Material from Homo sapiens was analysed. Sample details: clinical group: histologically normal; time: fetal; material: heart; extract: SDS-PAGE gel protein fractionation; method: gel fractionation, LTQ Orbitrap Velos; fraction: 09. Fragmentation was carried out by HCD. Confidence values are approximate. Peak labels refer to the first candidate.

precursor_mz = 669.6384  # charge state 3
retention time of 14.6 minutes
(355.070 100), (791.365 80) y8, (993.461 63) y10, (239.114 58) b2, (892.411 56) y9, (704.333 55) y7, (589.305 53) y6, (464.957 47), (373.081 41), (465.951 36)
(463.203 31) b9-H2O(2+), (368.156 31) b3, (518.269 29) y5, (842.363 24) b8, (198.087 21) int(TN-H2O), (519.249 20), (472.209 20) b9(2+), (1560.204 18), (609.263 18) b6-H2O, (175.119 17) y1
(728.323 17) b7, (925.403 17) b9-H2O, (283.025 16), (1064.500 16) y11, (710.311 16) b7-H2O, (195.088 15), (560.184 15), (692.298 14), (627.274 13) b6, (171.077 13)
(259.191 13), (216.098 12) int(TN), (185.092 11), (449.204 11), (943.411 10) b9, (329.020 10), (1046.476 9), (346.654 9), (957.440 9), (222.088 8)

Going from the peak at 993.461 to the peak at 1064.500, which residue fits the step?
Peak-to-peak difference 71.039; matches alanine (A), residue mass 71.037.

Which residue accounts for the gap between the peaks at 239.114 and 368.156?
The distance between the peaks is 129.042, which fits the residue mass of glutamate (E), 129.043.

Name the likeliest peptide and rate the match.
THETGTTNTATTSN(+0.98)AGSAQR
Match confidence: 0.99

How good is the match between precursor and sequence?
m/z calculated: 669.6385. Resulting error: -0.2 ppm.